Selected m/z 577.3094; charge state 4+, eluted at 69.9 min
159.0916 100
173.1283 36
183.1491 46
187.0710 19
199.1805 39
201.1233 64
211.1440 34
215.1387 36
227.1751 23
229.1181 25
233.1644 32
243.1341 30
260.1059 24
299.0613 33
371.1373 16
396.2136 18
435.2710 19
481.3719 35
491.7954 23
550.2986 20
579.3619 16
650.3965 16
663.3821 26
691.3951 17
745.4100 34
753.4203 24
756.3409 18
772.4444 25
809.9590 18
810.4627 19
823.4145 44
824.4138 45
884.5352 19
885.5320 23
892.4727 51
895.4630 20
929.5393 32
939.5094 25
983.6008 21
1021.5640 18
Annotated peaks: 579.36 y4, 650.40 y5 +A, 1021.56 y8 +EEL, 753.42 y12++, 809.96 y13++ +I, 939.51 y15++ +MQ, 187.07 b2 +AD, 810.46 y13++ iso1
Putative peptide: ADLEMQIENLKEELAYLRK
Probability correct: 90%
Mods: none
Calculated monoisotopic mass: 2305.1988 Da
Intensity explained: 13%
Backbone bonds with an ion: 7 of 18
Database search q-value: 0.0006
Order not shown by the fragments: A1-D2, L3-E4, M5-Q6, E8-K11, E12-L14, Y16-K19

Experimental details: The sample material stems from Capra hircus. Recorded for this sample: material: rumen fluid. Protease used: trypsin. Recorded on Q Exactive HF.